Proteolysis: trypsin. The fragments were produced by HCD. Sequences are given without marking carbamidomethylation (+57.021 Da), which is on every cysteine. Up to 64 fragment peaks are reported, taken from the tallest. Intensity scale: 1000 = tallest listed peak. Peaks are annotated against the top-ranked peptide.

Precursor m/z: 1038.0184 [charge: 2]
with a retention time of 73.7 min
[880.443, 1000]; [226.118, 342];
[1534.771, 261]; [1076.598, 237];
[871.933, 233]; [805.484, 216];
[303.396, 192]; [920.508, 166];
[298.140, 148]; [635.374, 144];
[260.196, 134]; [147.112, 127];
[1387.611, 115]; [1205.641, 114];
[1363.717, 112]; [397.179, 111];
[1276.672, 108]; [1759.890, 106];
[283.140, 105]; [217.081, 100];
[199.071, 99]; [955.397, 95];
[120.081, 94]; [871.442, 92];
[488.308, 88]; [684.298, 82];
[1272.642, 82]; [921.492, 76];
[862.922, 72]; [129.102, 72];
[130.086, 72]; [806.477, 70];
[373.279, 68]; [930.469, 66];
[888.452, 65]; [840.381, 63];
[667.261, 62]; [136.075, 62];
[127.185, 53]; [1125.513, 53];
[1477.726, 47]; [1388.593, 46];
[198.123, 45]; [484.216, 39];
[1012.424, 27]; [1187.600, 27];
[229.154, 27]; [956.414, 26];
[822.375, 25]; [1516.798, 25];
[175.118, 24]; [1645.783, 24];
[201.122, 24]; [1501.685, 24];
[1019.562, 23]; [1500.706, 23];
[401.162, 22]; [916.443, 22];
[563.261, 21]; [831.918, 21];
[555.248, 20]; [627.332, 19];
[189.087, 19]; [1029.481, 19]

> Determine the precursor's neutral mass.
The neutral mass is 2074.022 Da, from (m/z − 1.00728) × 2.

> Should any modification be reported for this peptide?
No reportable modification.

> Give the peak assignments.
147.112 is y1; 260.196 is y2; 373.279 is y3; 488.308 is y4; 635.374 is y5; 805.484 is y7; 920.508 is y8; 1019.562 is y9; 1076.598 is y10; 1205.641 is y11; 1276.672 is y12; 1363.717 is y13; 1534.771 is y15; 831.918 is y16(2+); 1759.890 is y17; 880.443 is y17(2+); 217.081 is b2; 129.102 is y1-H2O; 130.086 is y1-NH3; 1645.783 is y16-NH3; 871.442 is y17-H2O(2+); 871.933 is y17-NH3(2+); 199.071 is b2-H2O; 298.140 is b3-H2O; 189.087 is a2; 198.123 is int PQ-CO; 201.122 is int TV; 226.118 is int PQ; 283.140 is int PQG; 397.179 is int PQGN; 484.216 is int PQGNS; 555.248 is int PQGNSA; 120.081 is F immonium

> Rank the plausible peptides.
DTVPQGNSAEGVDGIFDIIK, probability 0.99

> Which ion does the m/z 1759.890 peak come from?
The signal at m/z 1759.890 corresponds to y17, namely the last 17 residues (PQGNSAEGVDGIFDIIK), charge 1+.

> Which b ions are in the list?
b2.